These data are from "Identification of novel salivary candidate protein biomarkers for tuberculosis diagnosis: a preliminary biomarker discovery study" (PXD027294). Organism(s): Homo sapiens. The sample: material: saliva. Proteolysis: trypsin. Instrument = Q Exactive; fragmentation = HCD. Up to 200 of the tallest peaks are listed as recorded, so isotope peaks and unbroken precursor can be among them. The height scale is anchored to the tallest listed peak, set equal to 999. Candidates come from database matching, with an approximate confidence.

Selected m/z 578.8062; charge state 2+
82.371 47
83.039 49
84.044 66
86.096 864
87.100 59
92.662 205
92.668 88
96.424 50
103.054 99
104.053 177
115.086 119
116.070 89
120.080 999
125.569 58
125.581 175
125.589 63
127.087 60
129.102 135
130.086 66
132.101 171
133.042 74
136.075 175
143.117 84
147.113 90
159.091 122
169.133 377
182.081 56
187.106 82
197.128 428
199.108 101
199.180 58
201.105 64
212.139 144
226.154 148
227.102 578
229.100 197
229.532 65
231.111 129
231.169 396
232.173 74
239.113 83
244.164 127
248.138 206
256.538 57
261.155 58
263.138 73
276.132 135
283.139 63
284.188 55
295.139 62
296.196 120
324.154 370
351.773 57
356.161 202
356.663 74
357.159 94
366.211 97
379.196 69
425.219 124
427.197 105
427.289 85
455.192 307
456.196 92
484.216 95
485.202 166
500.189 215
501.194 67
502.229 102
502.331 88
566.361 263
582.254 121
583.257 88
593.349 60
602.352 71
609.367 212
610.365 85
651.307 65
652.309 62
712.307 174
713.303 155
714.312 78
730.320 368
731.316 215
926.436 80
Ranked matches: {"QFPEPMPVVL": 0.99}
PTMs: none; Theoretical neutral mass: 1155.5998 Da; Share of listed intensity explained: 45%; Bonds covered: 5 of 9; From protein: BPI fold-containing family B member 2 (BPIFB2, Q8N4F0); Measured neutral mass: 1155.598 Da; Order not fixed by the main ion series: Q1-F2, P3-E4, P5-M6, P7-V8
Matched peaks:
ion	m/z
Imm-F	120.080
Imm-L/I	86.096
y2	231.169
int(PEP)	324.154
b6	730.320
int(PEPM)	455.192
a2	248.138
b3-NH3	356.161
Imm-M	104.053
b6-H2O	712.307
y1	132.101
b4-NH3	485.202
b2	276.132
int(PMPV)	425.219
b5-NH3	582.254
int(PVV)	296.196
b4	502.229
b4-H2O	484.216
int(PEPM) 13C	456.196
b5-NH3 13C	583.257
y4	427.289
b8	926.436
y2 13C	232.173
Imm-E-H2O	84.044
Imm-L/I 13C	87.100